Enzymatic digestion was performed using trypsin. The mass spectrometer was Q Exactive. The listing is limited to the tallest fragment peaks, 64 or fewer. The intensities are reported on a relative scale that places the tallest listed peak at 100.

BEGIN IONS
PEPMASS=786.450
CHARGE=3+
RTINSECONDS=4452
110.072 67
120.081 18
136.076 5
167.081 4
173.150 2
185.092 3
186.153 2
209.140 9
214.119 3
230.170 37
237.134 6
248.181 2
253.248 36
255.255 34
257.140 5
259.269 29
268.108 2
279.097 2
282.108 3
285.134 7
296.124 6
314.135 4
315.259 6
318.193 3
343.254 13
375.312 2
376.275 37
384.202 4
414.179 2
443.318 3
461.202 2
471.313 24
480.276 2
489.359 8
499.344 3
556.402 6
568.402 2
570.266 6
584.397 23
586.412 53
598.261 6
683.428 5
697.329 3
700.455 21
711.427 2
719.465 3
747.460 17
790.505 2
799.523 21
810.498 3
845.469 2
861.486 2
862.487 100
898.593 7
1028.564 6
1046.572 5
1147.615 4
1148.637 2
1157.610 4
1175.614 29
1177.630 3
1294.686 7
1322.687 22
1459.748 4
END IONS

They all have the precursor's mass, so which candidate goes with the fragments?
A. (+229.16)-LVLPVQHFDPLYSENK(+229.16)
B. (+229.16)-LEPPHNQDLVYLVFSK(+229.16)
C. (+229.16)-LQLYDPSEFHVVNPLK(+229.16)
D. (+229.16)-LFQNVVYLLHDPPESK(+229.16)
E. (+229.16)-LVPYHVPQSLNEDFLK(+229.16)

Candidate C. Matching the b and y ions to the spectrum gives 2 for A, 2 for B, 15 for C, 2 for D and 3 for E.

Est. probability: 99%
What each peak is:
ion	m/z
y1	376.275
y2	489.359
y3	586.412
y4	700.455
y5	799.523
y6	898.593
b1	343.254
b2	471.313
b3	584.397
b4	747.460
b5	862.487
b7	1046.572
b8	1175.614
b9	1322.687
b10	1459.748
y3-H2O	568.402
y4-NH3	683.428
b5-NH3	845.469
b7-H2O	1028.564
b8-H2O	1157.610
a1	315.259
a2	443.318
a3	556.402
a4	719.465
a8	1147.615
a9	1294.686
int(PS-H2O)	167.081
int(PS)	185.092
int(HV-CO)	209.140
int(VN)	214.119
int(HV)	237.134
int(FH-CO)	257.140
int(YD)	279.097
int(FH)	285.134
int(PSE-H2O)	296.124
int(PSE)	314.135
int(FHV)	384.202
int(EFH)	414.179
int(PSEF)	461.202
int(PSEFH)	598.261
int(PSEFHV)	697.329
imm(H)	110.072
imm(F)	120.081
imm(Y)	136.076
tag ion	230.170